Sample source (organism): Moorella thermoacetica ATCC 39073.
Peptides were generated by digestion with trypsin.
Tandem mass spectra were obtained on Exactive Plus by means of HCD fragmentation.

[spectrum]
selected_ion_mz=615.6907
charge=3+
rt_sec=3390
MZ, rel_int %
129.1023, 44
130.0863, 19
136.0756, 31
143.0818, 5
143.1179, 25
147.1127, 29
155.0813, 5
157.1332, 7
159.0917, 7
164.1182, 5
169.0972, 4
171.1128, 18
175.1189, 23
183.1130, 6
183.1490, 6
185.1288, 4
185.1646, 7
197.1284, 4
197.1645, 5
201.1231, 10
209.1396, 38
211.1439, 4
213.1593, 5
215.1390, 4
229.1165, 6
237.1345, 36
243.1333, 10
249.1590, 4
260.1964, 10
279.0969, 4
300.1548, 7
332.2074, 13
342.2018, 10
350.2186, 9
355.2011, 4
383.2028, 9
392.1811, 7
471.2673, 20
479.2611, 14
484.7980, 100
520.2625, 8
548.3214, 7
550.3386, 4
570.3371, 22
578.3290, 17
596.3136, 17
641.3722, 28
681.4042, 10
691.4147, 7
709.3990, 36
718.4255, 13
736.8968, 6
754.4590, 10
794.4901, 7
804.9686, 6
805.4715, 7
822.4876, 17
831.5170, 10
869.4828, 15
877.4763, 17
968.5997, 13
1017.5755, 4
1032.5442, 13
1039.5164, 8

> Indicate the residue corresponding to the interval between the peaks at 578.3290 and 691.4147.
Here the gap is 113.0857, a match for leucine or isoleucine (L/I) with its residue mass of 113.0841.

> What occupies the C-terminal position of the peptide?
Lysine, i.e. K.

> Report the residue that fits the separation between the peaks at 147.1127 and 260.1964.
Between the peaks lies a gap of 113.0837, matching leucine or isoleucine (L/I), for which the residue mass is 113.0841.

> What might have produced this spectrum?
HVIEVLADPRVENLIK - very strong

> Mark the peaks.
484.7980 (y8++), 129.1023 (y1-H2O), 209.1396 (a2), 237.1345 (b2), 709.3990 (internal PRVENL), 147.1127 (y1), 130.0863 (y1-NH3), 877.4763 (b8), 578.3290 (b5), 596.3136 (internal PRVEN), 479.2611 (b4), 332.2074 (b3-H2O), 342.2018 (internal VIE), 260.1964 (y2), 350.2186 (b3), 691.4147 (b6), 805.4715 (y14++ 13C), 300.1548 (internal LAD), 736.8968 (b13++), 804.9686 (y14++), 550.3386 (a5)